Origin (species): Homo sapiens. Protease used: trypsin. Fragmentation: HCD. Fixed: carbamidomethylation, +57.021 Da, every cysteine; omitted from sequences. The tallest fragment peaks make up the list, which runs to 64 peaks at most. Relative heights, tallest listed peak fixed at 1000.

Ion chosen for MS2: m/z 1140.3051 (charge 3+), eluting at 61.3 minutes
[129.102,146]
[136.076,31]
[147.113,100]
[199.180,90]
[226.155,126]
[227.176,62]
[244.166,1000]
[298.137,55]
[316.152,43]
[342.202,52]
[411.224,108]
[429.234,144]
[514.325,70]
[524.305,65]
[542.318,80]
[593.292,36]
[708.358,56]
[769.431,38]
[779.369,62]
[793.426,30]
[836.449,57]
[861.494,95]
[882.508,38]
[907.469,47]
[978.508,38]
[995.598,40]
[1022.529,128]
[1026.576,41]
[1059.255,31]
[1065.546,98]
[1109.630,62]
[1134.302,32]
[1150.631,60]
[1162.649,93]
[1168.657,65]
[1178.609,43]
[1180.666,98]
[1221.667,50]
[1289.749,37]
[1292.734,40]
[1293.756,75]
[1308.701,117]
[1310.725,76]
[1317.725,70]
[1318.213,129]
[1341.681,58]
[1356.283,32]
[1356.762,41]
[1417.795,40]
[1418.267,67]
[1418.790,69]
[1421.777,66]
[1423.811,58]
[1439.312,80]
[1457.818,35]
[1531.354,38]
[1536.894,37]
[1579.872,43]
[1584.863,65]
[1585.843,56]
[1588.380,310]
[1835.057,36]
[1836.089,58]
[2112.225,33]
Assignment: LLDSLPSDTRLVLLNAIYLSAKWKTTFDPK
Certainty: 99%
Molecular formula: C159H256N38O45
Monoisotopic mass: 3417.8912 Da
Share of listed intensity explained: 70%
Cleavages seen: 19 of 29
Source protein: Plasma protease C1 inhibitor (SERPING1, P05155)
Species: Homo sapiens
Residues whose order the peaks leave open: P6-D8, T9-V12, N15-A16, T25-D28
Assigned peaks:
m/z 147.113: y1
m/z 244.166: y2
m/z 708.358: y6
m/z 836.449: y7
m/z 1022.529: y8
m/z 1150.631: y9
m/z 1221.667: y10
m/z 1308.701: y11
m/z 1421.777: y12
m/z 1584.863: y13
m/z 1289.749: y22^2
m/z 1439.312: y25^2
m/z 1026.576: y27^3
m/z 227.176: b2
m/z 342.202: b3
m/z 429.234: b4
m/z 542.318: b5
m/z 1310.725: b12
m/z 1423.811: b13
m/z 1536.894: b14
m/z 861.494: b16^2
m/z 1835.057: b17
m/z 1356.283: b24^2
m/z 1588.380: b28^2
m/z 129.102: y1-18
m/z 226.155: y2-18
m/z 411.224: b4-18
m/z 524.305: b5-18
m/z 1292.734: b12-18
m/z 1579.872: b28-17^2
m/z 199.180: a2
m/z 514.325: a5
m/z 1134.302: prec-18^3
m/z 298.137: int(LDS-18)
m/z 316.152: int(LDS)
m/z 136.076: Imm-Y